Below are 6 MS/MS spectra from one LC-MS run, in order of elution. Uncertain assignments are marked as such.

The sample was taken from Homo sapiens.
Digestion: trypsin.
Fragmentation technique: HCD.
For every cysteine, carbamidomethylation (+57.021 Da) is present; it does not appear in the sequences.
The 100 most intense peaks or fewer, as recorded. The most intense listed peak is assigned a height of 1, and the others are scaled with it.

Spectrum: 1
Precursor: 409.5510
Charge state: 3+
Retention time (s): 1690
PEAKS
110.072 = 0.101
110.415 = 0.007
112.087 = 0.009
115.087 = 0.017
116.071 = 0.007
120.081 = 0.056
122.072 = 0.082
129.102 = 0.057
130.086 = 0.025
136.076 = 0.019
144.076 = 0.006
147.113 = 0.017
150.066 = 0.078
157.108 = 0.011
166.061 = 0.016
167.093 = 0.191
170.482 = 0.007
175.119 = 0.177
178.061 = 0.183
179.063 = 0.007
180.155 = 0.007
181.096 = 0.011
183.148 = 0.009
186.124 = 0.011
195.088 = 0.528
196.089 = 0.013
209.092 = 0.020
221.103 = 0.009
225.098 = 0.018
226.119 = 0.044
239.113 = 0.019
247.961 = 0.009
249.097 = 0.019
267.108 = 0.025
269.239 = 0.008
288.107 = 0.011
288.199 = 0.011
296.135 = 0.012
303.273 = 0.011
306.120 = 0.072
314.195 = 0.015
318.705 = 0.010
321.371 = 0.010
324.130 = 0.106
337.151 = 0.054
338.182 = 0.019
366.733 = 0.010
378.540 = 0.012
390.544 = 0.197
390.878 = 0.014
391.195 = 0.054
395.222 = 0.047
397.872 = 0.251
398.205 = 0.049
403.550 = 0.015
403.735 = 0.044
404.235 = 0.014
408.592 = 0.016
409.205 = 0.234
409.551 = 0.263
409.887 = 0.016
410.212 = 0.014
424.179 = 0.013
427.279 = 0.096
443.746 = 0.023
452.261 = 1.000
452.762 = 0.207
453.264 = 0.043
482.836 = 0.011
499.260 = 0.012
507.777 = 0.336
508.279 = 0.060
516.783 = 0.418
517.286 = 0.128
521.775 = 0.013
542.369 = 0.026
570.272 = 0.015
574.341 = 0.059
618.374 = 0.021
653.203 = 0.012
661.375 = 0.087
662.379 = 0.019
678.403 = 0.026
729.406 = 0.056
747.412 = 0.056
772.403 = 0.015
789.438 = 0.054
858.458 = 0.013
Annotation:
175.119 → y1+ +R
678.403 → y5+
403.735 → y6++ +Q
452.261 → y7++ +P
516.783 → y8++ +E
390.544 → y9+++ +H
195.088 → b2+ +GH
324.130 → b3+ +E
157.108 → y1-H2O+
314.195 → y2-NH3+
427.279 → y3-NH3+
574.341 → y4-NH3+
661.375 → y5-NH3+
789.438 → y6-NH3+
395.222 → y6-NH3++
443.746 → y7-NH3++
507.777 → y8-H2O++
306.120 → b3-H2O+
167.093 → a2+
296.135 → a3+
403.550 → prec-H2O+++
409.551 → prec+++
226.119 → internal PQ
239.113 → internal HE-CO
249.097 → internal HE-H2O
267.108 → internal HE
729.406 → internal PQSFIR
110.072 → Imm-H
112.087 → Imm-R-NH3
120.081 → Imm-F
196.089 → b2+ 13C
390.878 → y9+++ 13C
404.235 → y6++ 13C
409.887 → prec+++ 13C
452.762 → y7++ 13C
453.264 → y7++ 13C2
508.279 → y8-H2O++ 13C
517.286 → y8++ 13C
662.379 → y5-NH3+ 13C
Peptide call: GHEPQSFIRR - 99%
Precursor neutral mass: 1225.631 Da
Order not fixed by the main ion series: S6-R9

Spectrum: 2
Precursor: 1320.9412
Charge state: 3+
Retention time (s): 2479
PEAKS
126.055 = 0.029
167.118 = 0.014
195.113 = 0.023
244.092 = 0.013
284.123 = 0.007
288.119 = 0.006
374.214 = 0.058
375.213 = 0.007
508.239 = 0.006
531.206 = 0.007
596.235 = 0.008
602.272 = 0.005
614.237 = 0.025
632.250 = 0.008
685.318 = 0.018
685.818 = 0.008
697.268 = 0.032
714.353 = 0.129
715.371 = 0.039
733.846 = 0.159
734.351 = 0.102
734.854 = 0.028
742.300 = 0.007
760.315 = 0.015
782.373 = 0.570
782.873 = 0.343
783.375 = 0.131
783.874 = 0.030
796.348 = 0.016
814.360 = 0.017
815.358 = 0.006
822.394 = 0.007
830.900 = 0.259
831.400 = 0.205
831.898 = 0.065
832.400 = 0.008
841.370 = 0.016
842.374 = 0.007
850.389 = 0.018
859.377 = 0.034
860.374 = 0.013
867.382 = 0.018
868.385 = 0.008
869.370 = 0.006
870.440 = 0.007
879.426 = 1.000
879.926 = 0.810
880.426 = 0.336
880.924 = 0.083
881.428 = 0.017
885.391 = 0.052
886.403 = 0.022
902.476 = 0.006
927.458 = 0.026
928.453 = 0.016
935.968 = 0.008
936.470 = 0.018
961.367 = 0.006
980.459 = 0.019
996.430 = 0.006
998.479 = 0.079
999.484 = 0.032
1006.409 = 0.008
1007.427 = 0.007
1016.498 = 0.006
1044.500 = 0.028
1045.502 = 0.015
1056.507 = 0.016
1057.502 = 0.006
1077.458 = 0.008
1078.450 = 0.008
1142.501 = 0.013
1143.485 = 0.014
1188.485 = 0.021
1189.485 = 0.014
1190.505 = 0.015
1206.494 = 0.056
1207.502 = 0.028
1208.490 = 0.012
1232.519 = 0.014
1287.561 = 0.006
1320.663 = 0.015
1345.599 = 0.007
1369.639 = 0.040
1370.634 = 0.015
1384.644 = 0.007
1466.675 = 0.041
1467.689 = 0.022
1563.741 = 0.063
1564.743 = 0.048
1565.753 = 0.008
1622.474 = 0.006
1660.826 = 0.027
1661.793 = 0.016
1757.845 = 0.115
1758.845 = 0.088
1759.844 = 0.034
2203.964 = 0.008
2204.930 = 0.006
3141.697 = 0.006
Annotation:
374.214 → y4+
714.353 → y7+ +PQD
870.440 → y9+ +GV
927.458 → y10+ +G
1056.507 → y11+ +E
1369.639 → y14+ +PSE
685.318 → y14++
1466.675 → y15+ +P
733.846 → y15++
1563.741 → y16+ +P
782.373 → y16++
830.900 → y17++ +P
1757.845 → y18+ +P
879.426 → y18++
935.968 → y19++ +L
244.092 → b2+ +DQ
531.206 → b5+ +SEA
632.250 → b6+ +T
760.315 → b7+ +Q
859.377 → b8+ +V
1006.409 → b9+ +M[Oxidation]
1077.458 → b10+ +A
1206.494 → b11+ +E
2203.964 → b22+
822.394 → y17-NH3++
614.237 → b6-H2O+
742.300 → b7-H2O+
841.370 → b8-H2O+
1142.501 → b11-CH4SO+
1188.485 → b11-H2O+
167.118 → internal PP-CO
195.113 → internal PP
284.123 → internal EPG
288.119 → internal SEA
508.239 → internal PPPSE
685.818 → y14++ 13C
734.351 → y15++ 13C
734.854 → y15++ 13C2
782.873 → y16++ 13C
783.375 → y16++ 13C2
783.874 → y16++ 13C3
831.400 → y17++ 13C
831.898 → y17++ 13C2
832.400 → y17++ 13C3
842.374 → b8-H2O+ 13C
860.374 → b8+ 13C
879.926 → y18++ 13C
880.426 → y18++ 13C2
880.924 → y18++ 13C3
928.453 → y10+ 13C
1057.502 → y11+ 13C
1189.485 → b11-H2O+ 13C
1207.502 → b11+ 13C
1370.634 → y14+ 13C
1467.689 → y15+ 13C
1564.743 → y16+ 13C
1565.753 → y16+ 13C2
1758.845 → y18+ 13C
1759.844 → y18+ 13C2
Peptide call: DQSEATQVM[Oxidation]AEPGEGGSETVALPPPPPSEEGGVPQDAAGR - 90%
Precursor neutral mass: 3959.802 Da
Order not fixed by the main ion series: D1-Q2, S3-A5, P12-A21, P27-E29, G32-V33, P34-D36, A37-R40

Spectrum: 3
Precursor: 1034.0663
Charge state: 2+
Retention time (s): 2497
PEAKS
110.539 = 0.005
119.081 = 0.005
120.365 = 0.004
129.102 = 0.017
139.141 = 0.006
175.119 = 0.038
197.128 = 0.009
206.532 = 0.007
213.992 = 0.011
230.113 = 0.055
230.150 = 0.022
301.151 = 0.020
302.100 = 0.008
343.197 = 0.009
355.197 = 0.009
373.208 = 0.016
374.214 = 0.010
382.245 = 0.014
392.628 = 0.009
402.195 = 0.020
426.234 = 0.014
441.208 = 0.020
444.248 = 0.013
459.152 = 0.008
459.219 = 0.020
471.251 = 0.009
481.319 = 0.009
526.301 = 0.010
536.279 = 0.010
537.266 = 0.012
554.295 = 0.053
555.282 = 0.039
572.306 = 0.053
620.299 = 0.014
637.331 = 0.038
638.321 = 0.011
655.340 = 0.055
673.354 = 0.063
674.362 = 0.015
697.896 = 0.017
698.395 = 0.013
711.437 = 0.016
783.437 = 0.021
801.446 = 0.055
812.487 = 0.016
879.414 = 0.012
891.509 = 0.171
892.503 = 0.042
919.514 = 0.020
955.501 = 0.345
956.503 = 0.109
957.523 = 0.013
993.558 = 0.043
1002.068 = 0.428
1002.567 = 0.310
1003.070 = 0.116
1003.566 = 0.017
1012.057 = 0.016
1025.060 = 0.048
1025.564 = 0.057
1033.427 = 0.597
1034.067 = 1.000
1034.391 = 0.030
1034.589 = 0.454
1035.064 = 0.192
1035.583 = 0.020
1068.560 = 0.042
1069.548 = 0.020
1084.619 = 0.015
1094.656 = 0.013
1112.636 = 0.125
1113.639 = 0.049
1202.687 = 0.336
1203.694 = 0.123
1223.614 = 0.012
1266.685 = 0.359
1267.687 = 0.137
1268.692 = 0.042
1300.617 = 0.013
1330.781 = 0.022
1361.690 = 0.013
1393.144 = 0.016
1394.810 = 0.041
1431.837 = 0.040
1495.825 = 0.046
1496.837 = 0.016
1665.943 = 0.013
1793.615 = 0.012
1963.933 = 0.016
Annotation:
175.119 → y1+ +R
955.501 → y9+
1266.685 → y12+ +PTL
697.896 → y13++ +K
1495.825 → y14+ +T
1665.943 → y16+ +GL
919.514 → y18++ +AT
230.113 → b2+ +TQ
301.151 → b3+ +A
402.195 → b4+ +T
459.219 → b5+ +G
572.306 → b6+ +L
673.354 → b7+ +T
801.446 → b8+ +K
1112.636 → b11+ +PTL
891.509 → y9-CH4SO+
1202.687 → y12-CH4SO+
1330.781 → y13-CH4SO+
1431.837 → y14-CH4SO+
441.208 → b5-H2O+
554.295 → b6-H2O+
555.282 → b6-NH3+
655.340 → b7-H2O+
783.437 → b8-H2O+
1002.068 → prec-CH4SO++
1025.060 → prec-H2O++
1034.067 → prec++
230.150 → internal TK
343.197 → internal ATGL
373.208 → internal TGLT
674.362 → b7+ 13C
698.395 → y13++ 13C
956.503 → y9+ 13C
1002.567 → prec-CH4SO++ 13C
1003.070 → prec-CH4SO++ 13C2
1003.566 → prec-CH4SO++ 13C3
1025.564 → prec-H2O++ 13C
1113.639 → b11+ 13C
1203.694 → y12-CH4SO+ 13C
1267.687 → y12+ 13C
1268.692 → y12+ 13C2
1496.837 → y14+ 13C
Peptide call: TQATGLTKPTLPPSPLM[Oxidation]AAR - 90%
Precursor neutral mass: 2066.118 Da
Order not fixed by the main ion series: T1-Q2, P9-L11, P12-A19

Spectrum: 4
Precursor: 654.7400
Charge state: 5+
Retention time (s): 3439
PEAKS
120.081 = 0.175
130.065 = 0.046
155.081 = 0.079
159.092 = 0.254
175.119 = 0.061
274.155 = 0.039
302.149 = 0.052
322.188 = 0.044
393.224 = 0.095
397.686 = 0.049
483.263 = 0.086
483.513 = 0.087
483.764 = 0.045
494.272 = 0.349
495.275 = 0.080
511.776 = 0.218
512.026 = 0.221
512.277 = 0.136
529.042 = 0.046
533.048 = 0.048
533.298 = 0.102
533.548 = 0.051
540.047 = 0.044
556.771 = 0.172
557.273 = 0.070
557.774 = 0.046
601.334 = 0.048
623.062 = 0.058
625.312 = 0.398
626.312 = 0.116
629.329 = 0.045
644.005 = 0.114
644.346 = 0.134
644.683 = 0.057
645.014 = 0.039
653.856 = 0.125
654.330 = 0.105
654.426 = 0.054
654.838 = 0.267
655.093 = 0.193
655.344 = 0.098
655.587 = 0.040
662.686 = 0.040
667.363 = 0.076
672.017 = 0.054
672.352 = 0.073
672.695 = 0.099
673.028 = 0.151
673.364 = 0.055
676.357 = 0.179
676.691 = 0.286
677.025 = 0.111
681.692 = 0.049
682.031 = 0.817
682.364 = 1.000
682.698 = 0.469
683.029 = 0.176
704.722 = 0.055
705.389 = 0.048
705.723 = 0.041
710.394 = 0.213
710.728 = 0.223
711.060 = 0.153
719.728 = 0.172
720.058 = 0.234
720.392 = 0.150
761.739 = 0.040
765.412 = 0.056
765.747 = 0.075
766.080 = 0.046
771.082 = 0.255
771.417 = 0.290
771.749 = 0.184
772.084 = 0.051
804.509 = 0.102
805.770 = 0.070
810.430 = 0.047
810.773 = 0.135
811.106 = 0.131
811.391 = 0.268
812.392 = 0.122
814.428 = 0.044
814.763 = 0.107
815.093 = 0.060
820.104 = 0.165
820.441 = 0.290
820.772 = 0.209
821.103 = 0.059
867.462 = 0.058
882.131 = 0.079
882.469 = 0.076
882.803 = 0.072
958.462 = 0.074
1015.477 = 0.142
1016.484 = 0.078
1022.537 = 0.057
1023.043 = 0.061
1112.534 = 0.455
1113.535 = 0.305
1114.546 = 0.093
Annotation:
175.119 → y1+ +R
322.188 → y2+ +F
393.224 → y3+ +A
494.272 → y4+ +T
625.312 → y5+ +M
811.391 → y6+ +W
958.462 → y7+ +F
1015.477 → y8+ +G
1112.534 → y9+ +P
556.771 → y9++
761.739 → y18+++
601.334 → b13+++
1022.537 → b15++ +QN
682.031 → b15+++
719.728 → b16+++ +I
771.082 → b18+++ +PG
820.104 → b19+++ +F
882.131 → b20+++ +W
397.686 → y6-NH3++
155.081 → internal PG
302.149 → internal PGF
120.081 → Imm-F
159.092 → Imm-W
495.275 → y4+ 13C
557.273 → y9++ 13C
557.774 → y9++ 13C2
626.312 → y5+ 13C
682.364 → b15+++ 13C
682.698 → b15+++ 13C2
683.029 → b15+++ 13C3
720.058 → b16+++ 13C
720.392 → b16+++ 13C2
771.417 → b18+++ 13C
771.749 → b18+++ 13C2
772.084 → b18+++ 13C3
812.392 → y6+ 13C
820.441 → b19+++ 13C
820.772 → b19+++ 13C2
821.103 → b19+++ 13C3
882.469 → b20+++ 13C
882.803 → b20+++ 13C2
1016.484 → y8+ 13C
1023.043 → b15++ 13C
1113.535 → y9+ 13C
1114.546 → y9+ 13C2
Peptide call: MRRHYLERRNYIIQNIPGFWMTAFR as its M+1 isotope - 35%; alternatively MRRHYLERRN[Deamidated]YIIQNIPGFWMTAFR - 25%; alternatively MRRHYLERRNYIIQN[Deamidated]IPGFWMTAFR - 20%; alternatively MRRHYLERRNYIIQ[Deamidated]NIPGFWMTAFR - 10%
Precursor neutral mass: 3268.664 Da (M+1 peak)

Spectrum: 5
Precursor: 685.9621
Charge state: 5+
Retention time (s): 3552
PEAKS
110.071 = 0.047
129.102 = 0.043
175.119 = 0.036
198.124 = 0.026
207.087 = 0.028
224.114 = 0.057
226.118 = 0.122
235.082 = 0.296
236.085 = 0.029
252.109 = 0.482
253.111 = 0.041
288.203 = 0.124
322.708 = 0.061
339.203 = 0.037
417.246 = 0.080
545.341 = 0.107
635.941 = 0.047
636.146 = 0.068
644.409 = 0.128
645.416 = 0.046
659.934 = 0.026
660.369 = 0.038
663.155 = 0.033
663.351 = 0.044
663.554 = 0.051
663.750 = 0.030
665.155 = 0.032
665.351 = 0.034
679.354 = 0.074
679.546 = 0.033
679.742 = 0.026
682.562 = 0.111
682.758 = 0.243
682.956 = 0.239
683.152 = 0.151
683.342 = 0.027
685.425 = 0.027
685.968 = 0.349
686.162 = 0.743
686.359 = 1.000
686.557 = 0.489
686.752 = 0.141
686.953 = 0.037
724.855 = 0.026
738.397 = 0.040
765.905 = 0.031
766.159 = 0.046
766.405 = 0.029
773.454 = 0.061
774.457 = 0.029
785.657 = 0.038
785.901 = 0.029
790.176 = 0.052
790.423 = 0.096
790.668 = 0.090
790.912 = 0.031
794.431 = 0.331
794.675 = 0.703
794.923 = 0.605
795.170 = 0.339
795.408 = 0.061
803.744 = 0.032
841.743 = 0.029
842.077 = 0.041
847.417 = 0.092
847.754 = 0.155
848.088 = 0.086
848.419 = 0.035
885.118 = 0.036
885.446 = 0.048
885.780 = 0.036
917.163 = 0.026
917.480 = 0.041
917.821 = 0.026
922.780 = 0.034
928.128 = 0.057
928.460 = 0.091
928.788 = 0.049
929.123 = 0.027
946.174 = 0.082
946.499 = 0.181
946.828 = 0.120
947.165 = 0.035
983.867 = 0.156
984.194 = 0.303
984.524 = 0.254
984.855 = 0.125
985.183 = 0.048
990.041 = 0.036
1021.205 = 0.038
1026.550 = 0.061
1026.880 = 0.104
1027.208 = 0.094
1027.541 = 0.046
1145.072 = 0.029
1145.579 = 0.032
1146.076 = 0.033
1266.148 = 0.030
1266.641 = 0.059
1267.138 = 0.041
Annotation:
175.119 → y1+ +R
288.203 → y2+ +L
417.246 → y3+ +E
545.341 → y4+ +K
644.409 → y5+ +V
322.708 → y5++
773.454 → y6+ +E
917.163 → y23+++
946.174 → y24+++ +S
983.867 → y25+++ +L
1026.550 → y26+++ +Q
663.155 → y28^5 +HP
252.109 → b2+ +NH
724.855 → b13++
847.417 → b22+++
885.118 → b23+++ +L
928.128 → b24+++ +E
235.082 → b2-NH3+
224.114 → a2+
682.562 → prec-NH3^5
339.203 → internal PQL
110.071 → Imm-H
236.085 → b2-NH3+ 13C
253.111 → b2+ 13C
645.416 → y5+ 13C
663.351 → y28^5 13C
663.554 → y28^5 13C2
663.750 → y28^5 13C3
682.758 → prec-NH3^5 13C
682.956 → prec-NH3^5 13C2
683.152 → prec-NH3^5 13C3
774.457 → y6+ 13C
847.754 → b22+++ 13C
848.088 → b22+++ 13C2
848.419 → b22+++ 13C3
885.446 → b23+++ 13C
885.780 → b23+++ 13C2
928.460 → b24+++ 13C
928.788 → b24+++ 13C2
929.123 → b24+++ 13C3
984.194 → y25+++ 13C
984.524 → y25+++ 13C2
984.855 → y25+++ 13C3
1026.880 → y26+++ 13C
1027.208 → y26+++ 13C2
1027.541 → y26+++ 13C3
Peptide call: NHPQLSAMIRGQDAEMLRYITNLEVKELR - 99%
Precursor neutral mass: 3424.774 Da
Order not fixed by the main ion series: A7-D13, A14-N22

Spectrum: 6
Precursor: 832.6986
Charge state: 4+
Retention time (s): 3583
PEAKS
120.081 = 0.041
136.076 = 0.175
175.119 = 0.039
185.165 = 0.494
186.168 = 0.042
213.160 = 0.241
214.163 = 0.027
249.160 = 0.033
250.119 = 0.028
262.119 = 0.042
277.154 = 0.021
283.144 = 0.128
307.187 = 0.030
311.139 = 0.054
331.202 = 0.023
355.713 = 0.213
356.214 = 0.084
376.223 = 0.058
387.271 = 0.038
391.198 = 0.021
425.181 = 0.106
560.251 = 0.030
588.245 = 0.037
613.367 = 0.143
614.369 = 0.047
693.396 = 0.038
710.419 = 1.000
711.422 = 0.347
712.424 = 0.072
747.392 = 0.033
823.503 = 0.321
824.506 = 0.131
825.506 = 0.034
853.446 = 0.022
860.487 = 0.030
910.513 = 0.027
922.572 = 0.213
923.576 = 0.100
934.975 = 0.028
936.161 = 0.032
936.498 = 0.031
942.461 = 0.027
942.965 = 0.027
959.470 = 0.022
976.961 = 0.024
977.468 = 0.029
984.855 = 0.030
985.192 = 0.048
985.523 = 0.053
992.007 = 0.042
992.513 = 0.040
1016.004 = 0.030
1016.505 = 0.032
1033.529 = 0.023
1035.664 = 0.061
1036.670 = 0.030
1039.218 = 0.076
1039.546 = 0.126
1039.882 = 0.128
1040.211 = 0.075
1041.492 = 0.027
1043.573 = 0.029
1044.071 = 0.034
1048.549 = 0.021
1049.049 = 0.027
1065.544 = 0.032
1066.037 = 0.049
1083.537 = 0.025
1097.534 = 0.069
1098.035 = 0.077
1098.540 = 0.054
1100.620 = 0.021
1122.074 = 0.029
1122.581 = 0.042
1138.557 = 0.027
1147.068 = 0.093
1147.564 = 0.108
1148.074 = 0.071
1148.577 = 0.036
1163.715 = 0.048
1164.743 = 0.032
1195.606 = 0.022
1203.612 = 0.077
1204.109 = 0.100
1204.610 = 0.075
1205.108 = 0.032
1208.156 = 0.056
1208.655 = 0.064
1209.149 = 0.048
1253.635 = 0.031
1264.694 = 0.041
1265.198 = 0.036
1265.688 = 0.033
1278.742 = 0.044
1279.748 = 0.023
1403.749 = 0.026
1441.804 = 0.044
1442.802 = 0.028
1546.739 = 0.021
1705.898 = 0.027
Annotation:
175.119 → y1+ +R
387.271 → y3+ +VL
613.367 → y5+ +PE
307.187 → y5++
710.419 → y6+ +P
355.713 → y6++
823.503 → y7+ +I
922.572 → y8+ +V
1035.664 → y9+ +L
1163.715 → y10+ +Q
1278.742 → y11+ +D
1441.804 → y12+ +Y
1043.573 → y17++
1208.156 → y20++ +SEL
1264.694 → y21++ +L
984.855 → y24+++ +FNY
1039.218 → y25+++ +Y
213.160 → b2+ +VI
376.223 → b3+ +Y
1147.068 → b18++
1203.612 → b19++ +L
693.396 → y6-NH3+
1138.557 → b18-NH3++
185.165 → a2+
249.160 → internal IY-CO
262.119 → internal FN
277.154 → internal IY
283.144 → internal YF-CO
311.139 → internal YF
391.198 → internal NYL
425.181 → internal YFN
588.245 → internal YFNY
120.081 → Imm-F
136.076 → Imm-Y
186.168 → a2+ 13C
214.163 → b2+ 13C
356.214 → y6++ 13C
614.369 → y5+ 13C
711.422 → y6+ 13C
712.424 → y6+ 13C2
824.506 → y7+ 13C
825.506 → y7+ 13C2
923.576 → y8+ 13C
985.192 → y24+++ 13C
985.523 → y24+++ 13C2
1036.670 → y9+ 13C
1039.546 → y25+++ 13C
1039.882 → y25+++ 13C2
1040.211 → y25+++ 13C3
1044.071 → y17++ 13C
1147.564 → b18++ 13C
1148.074 → b18++ 13C2
1148.577 → b18++ 13C3
1204.109 → b19++ 13C
1204.610 → b19++ 13C2
1205.108 → b19++ 13C3
1208.655 → y20++ 13C
1209.149 → y20++ 13C2
1265.198 → y21++ 13C
1265.688 → y21++ 13C2
1279.748 → y11+ 13C
1442.802 → y12+ 13C
Peptide call: VIYFNYLSELHEHLKYDQLVIPPEVLR - 99%
Precursor neutral mass: 3326.765 Da
Order not fixed by the main ion series: V1-I2, F4-Y6, S8-L10, H11-K15, P23-E24, V25-L26